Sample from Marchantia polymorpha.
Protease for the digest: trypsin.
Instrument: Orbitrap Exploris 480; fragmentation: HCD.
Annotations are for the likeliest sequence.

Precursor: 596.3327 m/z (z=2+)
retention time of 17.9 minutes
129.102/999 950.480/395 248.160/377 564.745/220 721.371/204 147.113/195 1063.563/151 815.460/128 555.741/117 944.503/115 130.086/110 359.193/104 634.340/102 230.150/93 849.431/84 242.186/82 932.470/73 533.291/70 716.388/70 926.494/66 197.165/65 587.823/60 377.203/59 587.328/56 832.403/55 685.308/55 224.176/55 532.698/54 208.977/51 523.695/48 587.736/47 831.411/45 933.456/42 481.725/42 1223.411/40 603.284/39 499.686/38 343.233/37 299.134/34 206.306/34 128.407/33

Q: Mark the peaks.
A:
- y1+ +K, 147.113
- y2+ +T, 248.160
- y3+ +E, 377.203
- y5+ +GV, 533.291
- y6+ +T, 634.340
- y7+ +S, 721.371
- y8+ +Q, 849.431
- y9+ +T, 950.480
- y10+ +L, 1063.563
- b2+ +KL, 242.186
- b3+ +T, 343.233
- b7+, 716.388
- b8+ +V, 815.460
- b9+ +E, 944.503
- y1-H2O+, 129.102
- y1-NH3+, 130.086
- y2-H2O+, 230.150
- y3-H2O+, 359.193
- y8-NH3+, 832.403
- y9-H2O+, 932.470
- y9-NH3+, 933.456
- b2-H2O+, 224.176
- b9-H2O+, 926.494
- prec-H2O++, 587.328
- prec-NH3++, 587.823

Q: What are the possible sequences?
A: KLTQSTGVETK [almost certain]